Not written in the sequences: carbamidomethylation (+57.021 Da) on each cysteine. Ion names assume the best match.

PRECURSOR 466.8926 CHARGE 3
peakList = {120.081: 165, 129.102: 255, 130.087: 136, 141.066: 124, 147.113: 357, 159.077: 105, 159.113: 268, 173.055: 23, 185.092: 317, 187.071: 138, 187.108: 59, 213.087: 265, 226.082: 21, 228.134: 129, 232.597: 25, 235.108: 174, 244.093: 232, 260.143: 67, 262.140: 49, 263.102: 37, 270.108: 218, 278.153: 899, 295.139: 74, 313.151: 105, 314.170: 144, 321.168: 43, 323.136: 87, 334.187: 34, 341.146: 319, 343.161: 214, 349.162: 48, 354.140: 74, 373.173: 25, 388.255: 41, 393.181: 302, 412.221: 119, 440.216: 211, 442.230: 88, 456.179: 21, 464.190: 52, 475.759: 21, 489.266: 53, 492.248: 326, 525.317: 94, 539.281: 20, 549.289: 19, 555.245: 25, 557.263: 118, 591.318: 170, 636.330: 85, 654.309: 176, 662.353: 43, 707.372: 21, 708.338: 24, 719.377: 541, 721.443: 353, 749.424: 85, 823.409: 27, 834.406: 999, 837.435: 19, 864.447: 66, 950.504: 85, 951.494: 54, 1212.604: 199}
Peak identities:
mz,ion
147.11,y1
388.26,y3
525.32,y4
721.44,y6
950.50,y8
475.76,y8^2
549.29,y9^2
1212.60,y10
187.07,b2
129.10,y1-18
130.09,y1-17
159.08,a2
120.08,F immonium
Suggested sequence: ADDFNDPVHLQK (99%)
Modified residues: none
Chemical formula: C61H91N17O21
Monoisotopic mass: 1397.6575 Da
Precursor error: -1.1 ppm
Intensity explained: 20%
Precursor neutral mass: 1397.656 Da
Order not shown by the fragments: A1-D2, N5-D6, P7-V8, L10-Q11

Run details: Organisms in this study: Spodoptera frugiperda and Trichoplusia ni. Sample conditions: strain: High Five; material: cells; extract: tryptic peptides, high pH reversed-phase prefractionated; method: MaxQuant Andromeda peak list, HCD FTMS. Protease: trypsin. Processing: isotope clusters collapsed and converted to charge 1; other peaks left as measured.